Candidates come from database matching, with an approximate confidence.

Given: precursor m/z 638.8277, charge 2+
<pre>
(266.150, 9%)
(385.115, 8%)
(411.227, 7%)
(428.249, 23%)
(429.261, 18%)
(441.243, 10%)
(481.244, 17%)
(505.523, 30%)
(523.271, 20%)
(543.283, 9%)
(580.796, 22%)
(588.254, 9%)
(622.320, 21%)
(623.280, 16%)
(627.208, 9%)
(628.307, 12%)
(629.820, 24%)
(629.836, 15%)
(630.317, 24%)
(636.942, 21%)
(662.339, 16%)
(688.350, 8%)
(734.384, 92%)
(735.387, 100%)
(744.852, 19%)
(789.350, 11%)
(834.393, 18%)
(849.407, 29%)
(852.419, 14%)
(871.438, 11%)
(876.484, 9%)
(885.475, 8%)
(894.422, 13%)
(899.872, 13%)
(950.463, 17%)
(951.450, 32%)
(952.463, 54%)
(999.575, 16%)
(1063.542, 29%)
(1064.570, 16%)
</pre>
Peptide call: VNLTDPGVNGYK (high)
Modified residues: none | Molecular formula: C56H89N15O19 | Calculated mass: 1275.6459 Da | Backbone bonds with an ion: 5 of 11 | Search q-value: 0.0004 | Protein match: TonB-linked outer membrane protein, SusC/RagA family (SAMN05444388_10228, A0A1M5IBV6) | Location: 783-794 | Taxon: Flavobacterium johnsoniae | Observed mass: 1275.641 Da
Labelled peaks: {"411.227": "b4-NH3", "428.249": "b4", "481.244": "y4", "523.271": "y10-H2O^2", "543.283": "b5", "622.320": "b6-H2O", "629.820": "parent-H2O^2", "630.317": "parent-NH3^2", "734.384": "y7", "849.407": "y8", "950.463": "y9", "1063.542": "y10"}

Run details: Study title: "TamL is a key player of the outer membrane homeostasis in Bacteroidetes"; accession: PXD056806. The sample was obtained from Flavobacterium johnsoniae. The sample: medium: CYE medium. Proteolytic enzyme: trypsin. MS used: timsTOF Pro.